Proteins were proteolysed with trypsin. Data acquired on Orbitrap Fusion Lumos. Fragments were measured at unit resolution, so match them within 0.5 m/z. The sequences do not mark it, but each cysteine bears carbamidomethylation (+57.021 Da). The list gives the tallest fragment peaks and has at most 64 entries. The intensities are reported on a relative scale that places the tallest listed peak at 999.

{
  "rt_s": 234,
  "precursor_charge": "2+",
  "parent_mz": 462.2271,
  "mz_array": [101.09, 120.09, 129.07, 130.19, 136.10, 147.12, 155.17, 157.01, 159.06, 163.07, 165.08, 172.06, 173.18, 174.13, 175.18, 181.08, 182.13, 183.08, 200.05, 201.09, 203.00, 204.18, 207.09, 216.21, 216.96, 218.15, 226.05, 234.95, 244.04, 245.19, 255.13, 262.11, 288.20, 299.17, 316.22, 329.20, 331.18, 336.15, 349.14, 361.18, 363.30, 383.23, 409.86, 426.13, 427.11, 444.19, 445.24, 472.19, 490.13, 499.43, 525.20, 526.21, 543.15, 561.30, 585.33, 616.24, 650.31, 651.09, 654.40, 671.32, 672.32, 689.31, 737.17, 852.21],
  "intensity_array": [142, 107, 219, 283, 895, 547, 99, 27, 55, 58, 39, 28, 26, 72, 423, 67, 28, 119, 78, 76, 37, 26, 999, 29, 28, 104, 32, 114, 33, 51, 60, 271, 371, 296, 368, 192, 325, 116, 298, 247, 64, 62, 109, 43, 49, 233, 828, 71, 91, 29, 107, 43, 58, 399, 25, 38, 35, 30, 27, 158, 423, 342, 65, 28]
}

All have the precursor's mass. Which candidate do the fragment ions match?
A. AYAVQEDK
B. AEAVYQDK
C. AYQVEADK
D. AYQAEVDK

The peptide is AYQAEVDK (D). Number of matched b and y ions: 6 for A, 5 for B, 8 for C and 11 for D.

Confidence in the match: 0.99
Ions assigned:
| m/z | ion |
|---|---|
| 207.09 | a(2) |
| 136.10 | Imm-Y |
| 147.12 | y(1) |
| 672.32 | y(6)-NH3 |
| 561.30 | y(5) |
| 689.31 | y(6) |
| 262.11 | y(2) |
| 361.18 | y(3) |
| 129.07 | y(1)-H2O |
| 671.32 | y(6)-H2O |
| 336.15 | y(6)-H2O 2+ |
| 234.95 | b(2) |
| 490.13 | y(4) |
| 472.19 | y(4)-H2O |
| 244.04 | y(2)-H2O |